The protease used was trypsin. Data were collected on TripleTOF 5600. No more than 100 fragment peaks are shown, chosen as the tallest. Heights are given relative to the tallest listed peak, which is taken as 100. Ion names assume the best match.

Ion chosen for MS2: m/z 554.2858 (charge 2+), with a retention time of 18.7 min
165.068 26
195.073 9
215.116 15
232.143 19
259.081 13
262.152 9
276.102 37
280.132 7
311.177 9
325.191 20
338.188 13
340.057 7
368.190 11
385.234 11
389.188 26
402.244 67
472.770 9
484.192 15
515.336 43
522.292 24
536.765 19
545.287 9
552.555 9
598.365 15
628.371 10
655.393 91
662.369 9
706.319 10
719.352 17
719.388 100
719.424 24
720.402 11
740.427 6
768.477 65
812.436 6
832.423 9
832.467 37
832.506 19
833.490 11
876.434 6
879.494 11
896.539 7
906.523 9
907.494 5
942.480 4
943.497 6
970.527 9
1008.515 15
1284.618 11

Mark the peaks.
232.143	y2+
402.244	y4+
515.336	y5+
662.369	y6+
719.388	y7+
832.467	y8+
276.102	b2+
389.188	b3+
706.319	b6+
876.434	b8+
215.116	y2-NH3+
598.365	y6-CH4SO+
655.393	y7-CH4SO+
768.477	y8-CH4SO+
896.539	y9-CH4SO+
943.497	y9-NH3+
812.436	b8-CH4SO+
545.287	precursor-H2O++

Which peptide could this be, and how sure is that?
M[Oxidation]QLGM[Oxidation]IGLGR
Chance of being right: 99%

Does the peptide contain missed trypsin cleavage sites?
None present.

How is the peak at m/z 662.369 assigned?
The m/z 662.369 peak is y6+, meaning the last 6 residues (MIGLGR), charge 1+.

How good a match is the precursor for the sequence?
The calculated m/z comes out at 554.2861, for an error of -0.5 ppm.